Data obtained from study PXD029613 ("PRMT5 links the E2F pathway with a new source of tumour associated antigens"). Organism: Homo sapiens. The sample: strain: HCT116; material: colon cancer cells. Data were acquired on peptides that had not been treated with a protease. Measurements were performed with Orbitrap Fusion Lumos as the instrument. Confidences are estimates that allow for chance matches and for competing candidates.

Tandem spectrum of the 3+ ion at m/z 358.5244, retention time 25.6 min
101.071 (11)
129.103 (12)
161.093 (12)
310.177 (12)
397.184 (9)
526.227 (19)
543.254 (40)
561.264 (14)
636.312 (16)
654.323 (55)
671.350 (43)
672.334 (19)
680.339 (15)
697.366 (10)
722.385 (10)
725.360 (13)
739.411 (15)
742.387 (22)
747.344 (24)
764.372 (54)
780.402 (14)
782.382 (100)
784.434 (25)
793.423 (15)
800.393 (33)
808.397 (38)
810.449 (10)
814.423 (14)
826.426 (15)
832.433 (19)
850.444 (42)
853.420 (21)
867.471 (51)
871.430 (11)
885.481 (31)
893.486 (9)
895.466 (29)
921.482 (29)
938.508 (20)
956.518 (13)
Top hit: EEREKQLAA - 0.90
Modifications: none; Elemental formula: C44H76N14O17; Theoretical neutral mass: 1072.5513 Da; Explained intensity: 30%; Bonds covered: 3 of 8; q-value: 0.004; Taxon: Homo sapiens; Order not shown by the fragments: E1-K5
Peak identities:
101.071 (11) [imm(Q)]
129.103 (12) [none]
161.093 (12) [y2]
310.177 (12) [none]
397.184 (9) [b3-H2O]
526.227 (19) [b4-H2O]
543.254 (40) [none]
561.264 (14) [none]
636.312 (16) [none]
654.323 (55) [b5-H2O]
671.350 (43) [none]
672.334 (19) [b5]
680.339 (15) [none]
697.366 (10) [none]
722.385 (10) [none]
725.360 (13) [none]
739.411 (15) [none]
742.387 (22) [none]
747.344 (24) [none]
764.372 (54) [none]
780.402 (14) [none]
782.382 (100) [b6-H2O]
784.434 (25) [none]
793.423 (15) [none]
800.393 (33) [b6]
808.397 (38) [none]
810.449 (10) [none]
814.423 (14) [none]
826.426 (15) [none]
832.433 (19) [none]
850.444 (42) [none]
853.420 (21) [none]
867.471 (51) [none]
871.430 (11) [none]
885.481 (31) [none]
893.486 (9) [none]
895.466 (29) [b7-H2O]
921.482 (29) [none]
938.508 (20) [none]
956.518 (13) [none]